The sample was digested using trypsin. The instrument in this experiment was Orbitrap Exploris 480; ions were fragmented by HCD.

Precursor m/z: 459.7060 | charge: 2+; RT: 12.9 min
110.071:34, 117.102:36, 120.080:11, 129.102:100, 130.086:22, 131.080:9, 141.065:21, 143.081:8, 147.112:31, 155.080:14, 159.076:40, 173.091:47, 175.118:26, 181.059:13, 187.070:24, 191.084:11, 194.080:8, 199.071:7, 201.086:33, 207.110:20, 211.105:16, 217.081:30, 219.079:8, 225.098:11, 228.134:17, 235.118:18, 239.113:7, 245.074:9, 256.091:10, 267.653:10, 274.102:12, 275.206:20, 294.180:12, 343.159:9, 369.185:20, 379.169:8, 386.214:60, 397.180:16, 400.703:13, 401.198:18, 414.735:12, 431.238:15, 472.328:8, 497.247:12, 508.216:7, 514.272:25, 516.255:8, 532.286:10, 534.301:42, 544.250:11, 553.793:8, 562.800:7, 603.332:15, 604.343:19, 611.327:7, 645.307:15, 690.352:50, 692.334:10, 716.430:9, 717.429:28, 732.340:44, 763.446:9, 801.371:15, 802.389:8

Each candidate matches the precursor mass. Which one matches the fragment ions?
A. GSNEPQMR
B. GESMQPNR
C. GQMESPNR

Choice B, GESMQPNR.

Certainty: 98%
Annotated peaks: {"a2": 159.076, "y1": 175.118, "b2": 187.070, "b3-H2O": 256.091, "b3": 274.102, "y3-NH3": 369.185, "y3": 386.214, "y4-NH3": 497.247, "y4": 514.272, "y5": 645.307, "y6": 732.340}